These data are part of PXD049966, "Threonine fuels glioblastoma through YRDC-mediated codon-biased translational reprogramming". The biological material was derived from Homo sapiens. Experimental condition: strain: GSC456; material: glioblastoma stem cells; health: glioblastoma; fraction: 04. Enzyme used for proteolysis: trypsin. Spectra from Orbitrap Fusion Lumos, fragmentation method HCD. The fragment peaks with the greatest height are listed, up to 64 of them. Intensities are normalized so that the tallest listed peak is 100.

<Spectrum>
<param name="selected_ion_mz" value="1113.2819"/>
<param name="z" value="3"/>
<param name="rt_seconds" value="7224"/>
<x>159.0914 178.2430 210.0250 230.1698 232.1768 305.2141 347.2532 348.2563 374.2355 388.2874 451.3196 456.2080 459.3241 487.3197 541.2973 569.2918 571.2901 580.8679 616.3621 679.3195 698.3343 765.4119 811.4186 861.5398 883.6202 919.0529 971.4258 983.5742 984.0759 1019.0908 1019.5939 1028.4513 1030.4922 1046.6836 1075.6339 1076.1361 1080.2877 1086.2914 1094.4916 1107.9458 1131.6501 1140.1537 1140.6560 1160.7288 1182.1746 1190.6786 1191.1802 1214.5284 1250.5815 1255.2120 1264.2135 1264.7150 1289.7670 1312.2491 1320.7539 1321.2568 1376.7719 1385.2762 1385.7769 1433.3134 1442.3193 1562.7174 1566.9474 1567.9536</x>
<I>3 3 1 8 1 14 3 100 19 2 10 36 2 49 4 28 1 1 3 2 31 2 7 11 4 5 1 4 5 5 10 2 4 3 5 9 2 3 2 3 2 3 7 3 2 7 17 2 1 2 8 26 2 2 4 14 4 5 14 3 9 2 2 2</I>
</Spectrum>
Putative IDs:
* (tmtpro)-C(triox)LELFTELAEDK(tmtpro)ENYK(tmtpro)K(tmtpro), fairly confident
Chemical formula: C124[13C]28H245N25[15N]8O46S | Monoisotopic mass: 3336.8269 Da | Matched intensity: 50% | Cleavages seen: 16 of 16 | Measured neutral mass: 3336.824 Da | Order taken from the database: none
Peak assignments: 451.32 [y1], 883.62 [y2], 1046.68 [y3], 1160.73 [y4], 580.87 [y4++], 1289.77 [y5], 861.54 [y6++], 919.05 [y7++], 983.57 [y8++], 1019.09 [y9++], 1075.63 [y10++], 1140.15 [y11++], 1190.68 [y12++], 1264.21 [y13++], 1320.75 [y14++], 1385.28 [y15++], 456.21 [b1], 569.29 [b2], 698.33 [b3], 811.42 [b4], 1131.65 [y11-NH3++], 1182.17 [y12-NH3++], 1255.21 [y13-H2O++], 1312.25 [y14-NH3++], 1376.77 [y15-NH3++], 1433.31 [y16-NH3++], 541.30 [a2], 305.21 [tag ion], 984.08 [y8++ isotope], 1019.59 [y9++ isotope], 1076.14 [y10++ isotope], 1140.66 [y11++ isotope], 1191.18 [y12++ isotope], 1385.78 [y15++ isotope]